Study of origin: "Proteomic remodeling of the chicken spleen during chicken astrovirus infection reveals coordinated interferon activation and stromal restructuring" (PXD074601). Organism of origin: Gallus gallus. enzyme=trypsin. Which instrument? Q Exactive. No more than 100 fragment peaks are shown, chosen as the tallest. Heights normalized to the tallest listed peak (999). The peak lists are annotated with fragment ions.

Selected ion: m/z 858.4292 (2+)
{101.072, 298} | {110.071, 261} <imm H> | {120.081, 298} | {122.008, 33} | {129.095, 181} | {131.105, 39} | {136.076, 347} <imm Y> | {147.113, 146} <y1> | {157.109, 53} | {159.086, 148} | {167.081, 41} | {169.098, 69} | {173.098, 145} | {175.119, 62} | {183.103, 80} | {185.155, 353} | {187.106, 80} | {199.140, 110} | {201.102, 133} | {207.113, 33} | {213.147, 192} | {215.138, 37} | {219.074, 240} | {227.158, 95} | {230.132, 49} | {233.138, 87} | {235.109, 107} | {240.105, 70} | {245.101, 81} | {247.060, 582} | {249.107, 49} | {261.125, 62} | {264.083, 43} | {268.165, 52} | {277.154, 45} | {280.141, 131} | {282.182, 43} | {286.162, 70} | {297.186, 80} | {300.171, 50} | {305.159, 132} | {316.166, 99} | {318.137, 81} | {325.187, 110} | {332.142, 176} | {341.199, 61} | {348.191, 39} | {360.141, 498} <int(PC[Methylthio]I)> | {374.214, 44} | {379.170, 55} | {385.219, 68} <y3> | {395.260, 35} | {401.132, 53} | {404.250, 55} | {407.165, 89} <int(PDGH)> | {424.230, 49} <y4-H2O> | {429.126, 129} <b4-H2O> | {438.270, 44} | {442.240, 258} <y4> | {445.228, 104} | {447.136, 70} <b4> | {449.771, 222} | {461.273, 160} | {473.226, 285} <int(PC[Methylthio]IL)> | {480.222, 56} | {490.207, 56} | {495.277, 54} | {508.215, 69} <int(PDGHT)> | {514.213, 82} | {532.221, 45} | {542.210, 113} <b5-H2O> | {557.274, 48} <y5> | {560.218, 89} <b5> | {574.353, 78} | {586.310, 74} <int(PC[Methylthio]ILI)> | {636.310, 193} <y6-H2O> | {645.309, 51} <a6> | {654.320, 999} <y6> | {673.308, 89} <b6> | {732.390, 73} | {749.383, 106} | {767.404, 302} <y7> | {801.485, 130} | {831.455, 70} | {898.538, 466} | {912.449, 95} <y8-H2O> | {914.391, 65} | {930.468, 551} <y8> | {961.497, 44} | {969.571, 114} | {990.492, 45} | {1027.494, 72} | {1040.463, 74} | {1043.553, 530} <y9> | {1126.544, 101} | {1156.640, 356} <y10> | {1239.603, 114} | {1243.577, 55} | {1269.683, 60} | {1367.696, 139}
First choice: EAPC[Methylthio]ILIYIPDGHTK
Probability correct: 99%
Could also be: none in contention
Chemical formula: C77H122N18O22S2
Theoretical neutral mass: 1714.8422 Da
Mass error: +0.9 ppm
Cleavages seen: 10 of 14
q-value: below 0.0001
Observed mass: 1714.844 Da
Order not shown by the fragments: E1-C4, H13-T14